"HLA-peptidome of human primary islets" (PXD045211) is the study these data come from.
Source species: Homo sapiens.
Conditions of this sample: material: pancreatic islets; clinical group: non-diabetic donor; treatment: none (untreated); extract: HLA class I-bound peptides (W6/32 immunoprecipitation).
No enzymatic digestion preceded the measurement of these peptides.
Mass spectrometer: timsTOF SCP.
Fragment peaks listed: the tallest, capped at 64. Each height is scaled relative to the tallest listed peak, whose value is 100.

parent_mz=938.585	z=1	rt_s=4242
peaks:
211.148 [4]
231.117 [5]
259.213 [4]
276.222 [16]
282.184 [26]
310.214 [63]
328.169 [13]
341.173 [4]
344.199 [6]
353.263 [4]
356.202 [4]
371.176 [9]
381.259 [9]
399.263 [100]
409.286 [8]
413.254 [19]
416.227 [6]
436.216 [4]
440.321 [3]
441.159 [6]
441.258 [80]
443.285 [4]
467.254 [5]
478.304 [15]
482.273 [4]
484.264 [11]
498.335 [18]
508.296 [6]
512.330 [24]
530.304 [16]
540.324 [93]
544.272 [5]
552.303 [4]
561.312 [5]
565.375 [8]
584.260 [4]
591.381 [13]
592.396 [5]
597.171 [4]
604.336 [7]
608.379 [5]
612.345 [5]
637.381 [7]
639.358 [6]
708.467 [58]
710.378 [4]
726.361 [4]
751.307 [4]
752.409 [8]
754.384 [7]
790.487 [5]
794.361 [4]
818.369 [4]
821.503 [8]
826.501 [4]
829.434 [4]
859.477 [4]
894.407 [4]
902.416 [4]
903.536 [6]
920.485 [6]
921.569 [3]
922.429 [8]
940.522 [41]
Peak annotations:
ion	m/z
y4	399.263
y5 +V	498.335
y7 +PL	708.467
b2 +MV	231.117
b3 +P	328.169
b4 +L	441.258
b5 +V	540.324
b6 +P	637.381
b8 +AL	821.503
a5	512.330
p-NH3	921.569
int. PL	211.148
int. PAL	282.184
int. VPL	310.214
int. VPLV	409.286
int. PLVPA	478.304
Best candidate: MVPLVPALV (99%)
Chemical formula: C45H79N9O10S; Calculated mass: 937.5671 Da; Intensity explained: 61%; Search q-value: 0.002; Measured neutral mass: 937.578 Da